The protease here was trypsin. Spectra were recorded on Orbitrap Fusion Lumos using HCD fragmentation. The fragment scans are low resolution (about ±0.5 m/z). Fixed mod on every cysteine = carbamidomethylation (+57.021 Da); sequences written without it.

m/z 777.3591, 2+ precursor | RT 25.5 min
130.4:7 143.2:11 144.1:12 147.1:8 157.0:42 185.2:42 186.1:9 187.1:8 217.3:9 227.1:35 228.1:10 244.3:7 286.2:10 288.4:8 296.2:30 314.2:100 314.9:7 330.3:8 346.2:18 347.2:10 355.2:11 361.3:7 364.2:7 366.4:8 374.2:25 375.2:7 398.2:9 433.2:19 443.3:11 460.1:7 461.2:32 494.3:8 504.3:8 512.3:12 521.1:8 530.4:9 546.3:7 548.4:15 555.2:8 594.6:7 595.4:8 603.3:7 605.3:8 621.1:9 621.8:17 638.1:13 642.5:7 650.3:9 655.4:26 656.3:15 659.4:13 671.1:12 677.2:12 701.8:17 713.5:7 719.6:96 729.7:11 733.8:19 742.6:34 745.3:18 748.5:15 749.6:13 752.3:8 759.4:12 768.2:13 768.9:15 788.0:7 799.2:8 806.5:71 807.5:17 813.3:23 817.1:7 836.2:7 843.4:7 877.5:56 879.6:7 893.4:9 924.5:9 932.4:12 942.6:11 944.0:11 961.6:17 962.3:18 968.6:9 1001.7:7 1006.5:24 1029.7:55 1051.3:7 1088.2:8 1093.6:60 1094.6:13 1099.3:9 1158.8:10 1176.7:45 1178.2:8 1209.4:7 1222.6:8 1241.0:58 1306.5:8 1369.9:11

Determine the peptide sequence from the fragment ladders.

Converting the precursor at m/z 777.3591 (2+) to neutral mass gives 1552.704 Da.

Reading the y ions from the C-terminus, with water plus a proton (19.018) as the start:
y1 147.1: +128.1 = K/Q
y(n) 494.3: +347.2 = a gap that this step does not resolve
y(n) 719.6: +225.3 = a gap (could be K/Q + P, in either order)
y(n) 806.5: +86.9 = S
y(n) 877.5: +71.0 = A
y(n) 1006.5: +129.0 = E
y(n) 1093.6: +87.1 = S
What is left from the last y ion to MH+: 460.1 = a gap that this step does not resolve

From a start of one proton (1.007), the b ions read from the N-terminal end:
b2 185.2: +184.2 = a gap (could be A + L/I, or P + S, in either order)
b3 314.2: +129.0 = E
b4 461.2: +147.0 = F
b5 548.4: +87.2 = S
b7 748.5: +200.1 = a gap (could be A + E, or L/I + S, or T + V, in either order)
b9 932.4: +183.9 = a gap (could be A + L/I, or P + S, in either order)

b 932.4 plus y 719.6 differs from the neutral mass plus two protons by 97.3 = P
b 932.4 plus y 494.3 differs from the neutral mass plus two protons by 128.0 = K/Q

Combined: [gap 184.2]EFSEASP(K/Q)[gap 347.2](K/Q). These steps give only the mass of each gap.

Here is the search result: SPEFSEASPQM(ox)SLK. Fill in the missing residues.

184.2 Da is SP, whose residues add up to 184.085.
347.2 Da is M(ox)SL, whose residues add up to 347.151.
The whole peptide comes to 1552.708 Da, against 1552.704 measured.

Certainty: very high
Assigned peaks: 147.1: y1, 185.2: b2, 286.2: a3, 296.2: b3-H2O, 314.2: b3, 330.3: y3-NH3, 443.3: b4-H2O, 461.2: b4, 494.3: y4, 530.4: b5-H2O, 548.4: b5, 621.1: y11^2, 659.4: b6-H2O, 719.6: y6, 748.5: b7, 806.5: y7, 807.5: y7 iso1, 877.5: y8, 932.4: b9, 1006.5: y9, 1093.6: y10, 1094.6: y10 iso1, 1222.6: y11-H2O